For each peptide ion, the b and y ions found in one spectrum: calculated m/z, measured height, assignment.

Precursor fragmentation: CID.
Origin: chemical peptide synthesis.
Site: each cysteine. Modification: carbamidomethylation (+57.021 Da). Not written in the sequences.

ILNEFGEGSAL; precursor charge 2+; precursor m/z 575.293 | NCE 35
203.14 Th / 7 (y2)
227.18 Th / 4 (b2)
341.22 Th / 8 (b3)
347.19 Th / 34 (y4)
470.26 Th / 82 (b4)
476.24 Th / 15 (y5)
533.26 Th / 70 (y6)
617.33 Th / 49 (b5)
674.35 Th / 4 (b6)
680.33 Th / 100 (y7)
803.39 Th / 34 (b7)
809.37 Th / 16 (y8)
860.41 Th / 5 (b8)
947.45 Th / 18 (b9)
1018.48 Th / 44 (b10)
1036.49 Th / 1 (y10)

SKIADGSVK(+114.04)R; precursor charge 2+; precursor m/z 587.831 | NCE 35
175.12 Th / 2 (y1)
216.13 Th / 21 (b2)
258.14 Th / 3 (b5++)
286.66 Th / 1 (b6++)
329.22 Th / 19 (b3)
330.17 Th / 3 (b7++)
388.21 Th / 1 (y6++)
400.26 Th / 13 (b4)
417.26 Th / 12 (y2)
423.73 Th / 1 (y7++)
480.27 Th / 8 (y8++)
500.77 Th / 1 (b9++)
515.28 Th / 69 (b5)
516.33 Th / 16 (y3)
544.31 Th / 7 (y9++)
572.30 Th / 3 (b6)
603.36 Th / 7 (y4)
659.34 Th / 2 (b7)
660.38 Th / 100 (y5)
758.40 Th / 5 (b8)
775.41 Th / 36 (y6)
846.44 Th / 67 (y7)
959.53 Th / 50 (y8)
1000.54 Th / 6 (b9)

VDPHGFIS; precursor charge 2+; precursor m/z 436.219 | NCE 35
215.10 Th / 36 (b2)
219.13 Th / 10 (y2)
312.16 Th / 1 (b3)
327.16 Th / 1 (b6++)
329.17 Th / 3 (y6++)
383.70 Th / 100 (b7++)
423.22 Th / 3 (y4)
449.21 Th / 8 (b4)
506.24 Th / 1 (b5)
653.30 Th / 19 (b6)
657.34 Th / 73 (y6)
766.39 Th / 67 (b7)
772.36 Th / 7 (y7)

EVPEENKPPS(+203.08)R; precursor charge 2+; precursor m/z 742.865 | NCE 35
515.76 Th / 1 (y7++)
562.28 Th / 2 (y3)
584.26 Th / 3 (b5)
628.81 Th / 100 (y9++)
659.34 Th / 44 (y4)
678.34 Th / 15 (y10++)
698.30 Th / 4 (b6)
787.43 Th / 3 (y5)
826.39 Th / 3 (b7)
901.47 Th / 7 (y6)
1030.52 Th / 2 (y7)
1256.61 Th / 5 (y9)

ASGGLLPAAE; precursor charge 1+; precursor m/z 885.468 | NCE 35
386.20 Th / 2 (b5)
387.19 Th / 100 (y4)
499.29 Th / 21 (b6)
500.27 Th / 15 (y5)
596.34 Th / 3 (b7)
613.36 Th / 1 (y6)
667.38 Th / 24 (b8)
670.38 Th / 2 (y7)
727.40 Th / 8 (y8)
738.41 Th / 80 (b9)
814.43 Th / 2 (y9)

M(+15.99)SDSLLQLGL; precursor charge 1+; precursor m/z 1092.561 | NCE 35
350.10 Th / 2 (b3)
437.13 Th / 7 (b4)
543.35 Th / 6 (y5)
550.22 Th / 6 (b5)
656.43 Th / 41 (y6)
743.47 Th / 11 (y7)
791.36 Th / 2 (b7)
904.44 Th / 2 (b8)
945.53 Th / 3 (y9)
961.47 Th / 100 (b9)

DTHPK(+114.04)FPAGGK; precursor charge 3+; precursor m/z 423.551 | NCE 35
177.57 Th / 2 (b3++)
204.13 Th / 2 (y2)
215.13 Th / 48 (y5++)
217.08 Th / 7 (b2)
226.10 Th / 2 (b4++)
261.16 Th / 13 (y3)
288.66 Th / 7 (y6++)
332.19 Th / 17 (y4)
347.17 Th / 18 (b5++)
354.14 Th / 16 (b3)
409.73 Th / 2 (y7++)
429.25 Th / 100 (y5)
458.26 Th / 68 (y8++)
469.23 Th / 13 (b7++)
504.75 Th / 15 (b8++)
526.79 Th / 76 (y9++)
533.26 Th / 1 (b9++)
561.77 Th / 2 (b10++)
576.31 Th / 17 (y6)
577.31 Th / 27 (y10++)
693.33 Th / 8 (b5)
840.40 Th / 13 (b6)

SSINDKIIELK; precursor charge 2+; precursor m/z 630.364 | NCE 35
260.20 Th / 41 (y2)
288.16 Th / 4 (b3)
372.25 Th / 9 (y6++)
379.71 Th / 2 (b7++)
389.24 Th / 70 (y3)
402.20 Th / 1 (b4)
429.77 Th / 5 (y7++)
436.25 Th / 26 (b8++)
486.79 Th / 15 (y8++)
500.77 Th / 8 (b9++)
502.32 Th / 68 (y4)
517.23 Th / 6 (b5)
543.33 Th / 100 (y9++)
557.31 Th / 7 (b10++)
586.85 Th / 26 (y10++)
615.41 Th / 68 (y5)
645.32 Th / 15 (b6)
743.50 Th / 2 (y6)
758.40 Th / 47 (b7)
858.53 Th / 16 (y7)
871.49 Th / 74 (b8)
972.57 Th / 69 (y8)
1000.53 Th / 54 (b9)
1085.66 Th / 11 (y9)
1113.61 Th / 51 (b10)

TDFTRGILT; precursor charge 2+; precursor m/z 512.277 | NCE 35
217.08 Th / 13 (b2)
233.15 Th / 29 (y2)
364.15 Th / 4 (b3)
396.21 Th / 9 (b7++)
403.26 Th / 3 (y4)
404.24 Th / 14 (y7++)
452.75 Th / 100 (b8++)
461.75 Th / 3 (y8++)
465.20 Th / 3 (b4)
559.36 Th / 4 (y5)
621.30 Th / 7 (b5)
660.40 Th / 14 (y6)
678.32 Th / 1 (b6)
791.40 Th / 87 (b7)
807.47 Th / 36 (y7)
904.49 Th / 61 (b8)
922.50 Th / 1 (y8)

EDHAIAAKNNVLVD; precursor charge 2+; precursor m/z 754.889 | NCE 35
346.20 Th / 2 (y3)
382.14 Th / 2 (b3)
453.17 Th / 6 (b4)
566.26 Th / 18 (b5)
582.29 Th / 8 (b11++)
632.85 Th / 8 (y12++)
637.29 Th / 9 (b6)
638.84 Th / 35 (b12++)
673.35 Th / 2 (y6)
688.37 Th / 100 (b13++)
690.37 Th / 8 (y13++)
708.33 Th / 19 (b7)
801.45 Th / 6 (y7)
836.43 Th / 2 (b8)
872.48 Th / 8 (y8)
943.52 Th / 13 (y9)
1056.60 Th / 6 (y10)
1064.51 Th / 1 (b10)
1127.64 Th / 2 (y11)
1163.58 Th / 10 (b11)
1276.66 Th / 2 (b12)

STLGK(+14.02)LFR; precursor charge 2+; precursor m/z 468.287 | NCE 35
175.12 Th / 16 (y1)
189.09 Th / 13 (b2)
251.16 Th / 9 (b5++)
289.19 Th / 4 (y4++)
302.17 Th / 20 (b3)
317.71 Th / 29 (y5++)
322.19 Th / 12 (y2)
359.19 Th / 4 (b4)
374.25 Th / 91 (y6++)
381.23 Th / 2 (b7++)
424.77 Th / 42 (y7++)
435.27 Th / 55 (y3)
501.30 Th / 3 (b5)
577.38 Th / 17 (y4)
614.39 Th / 10 (b6)
634.40 Th / 100 (y5)
747.49 Th / 27 (y6)
761.46 Th / 24 (b7)

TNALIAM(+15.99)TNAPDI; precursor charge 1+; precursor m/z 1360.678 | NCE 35
584.34 Th / 2 (b6)
630.31 Th / 2 (y6)
731.38 Th / 5 (b7)
777.34 Th / 4 (y7)
832.42 Th / 4 (b8)
848.38 Th / 10 (y8)
946.47 Th / 7 (b9)
961.47 Th / 2 (y9)
1017.50 Th / 100 (b10)
1074.55 Th / 4 (y10)
1114.56 Th / 2 (b11)
1145.59 Th / 3 (y11)
1229.58 Th / 6 (b12)

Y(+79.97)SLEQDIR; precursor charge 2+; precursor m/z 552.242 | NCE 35
175.12 Th / 19 (y1)
288.20 Th / 47 (y2)
330.67 Th / 2 (y5++)
331.07 Th / 25 (b2)
387.21 Th / 12 (y6++)
403.23 Th / 49 (y3)
430.73 Th / 2 (y7++)
444.15 Th / 12 (b3)
531.29 Th / 100 (y4)
573.20 Th / 40 (b4)
660.33 Th / 100 (y5)
701.25 Th / 21 (b5)
773.42 Th / 64 (y6)
816.28 Th / 29 (b6)
860.45 Th / 8 (y7)
929.37 Th / 31 (b7)

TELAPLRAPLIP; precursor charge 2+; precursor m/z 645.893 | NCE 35
229.15 Th / 1 (y2)
231.10 Th / 1 (b2)
344.18 Th / 2 (b3)
415.22 Th / 3 (b4)
439.29 Th / 2 (y4)
530.85 Th / 2 (y10++)
531.82 Th / 9 (b10++)
588.36 Th / 100 (b11++)
781.46 Th / 1 (b7)
852.49 Th / 1 (b8)
876.57 Th / 8 (y8)
947.60 Th / 2 (y9)
1062.63 Th / 1 (b10)
1175.71 Th / 16 (b11)